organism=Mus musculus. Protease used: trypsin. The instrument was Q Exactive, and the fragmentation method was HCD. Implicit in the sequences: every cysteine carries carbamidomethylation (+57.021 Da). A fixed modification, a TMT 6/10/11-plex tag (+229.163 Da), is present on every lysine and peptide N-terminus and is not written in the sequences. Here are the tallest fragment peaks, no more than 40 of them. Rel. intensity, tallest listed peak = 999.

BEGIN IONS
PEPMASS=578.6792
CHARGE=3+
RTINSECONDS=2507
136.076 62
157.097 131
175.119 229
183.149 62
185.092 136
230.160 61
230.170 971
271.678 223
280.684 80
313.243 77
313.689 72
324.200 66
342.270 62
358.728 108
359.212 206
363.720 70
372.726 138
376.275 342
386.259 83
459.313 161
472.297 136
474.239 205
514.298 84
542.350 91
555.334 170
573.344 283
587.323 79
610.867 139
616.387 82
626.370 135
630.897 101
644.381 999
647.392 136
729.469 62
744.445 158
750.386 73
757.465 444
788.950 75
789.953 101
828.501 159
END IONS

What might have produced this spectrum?
  EDLYLKPIQ[+0.9840]R: 0.95

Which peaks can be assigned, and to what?
136.076 (Y immonium) | 175.119 (y1) | 230.170 (tag ion) | 359.212 (b1) | 474.239 (b2) | 514.298 (y4) | 587.323 (b3) | 610.867 (b6(2+)) | 630.897 (y8(2+)) | 750.386 (b4)

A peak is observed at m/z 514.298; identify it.
m/z 514.298 corresponds to y4, i.e. the last 4 residues (PIQR), charge 1+.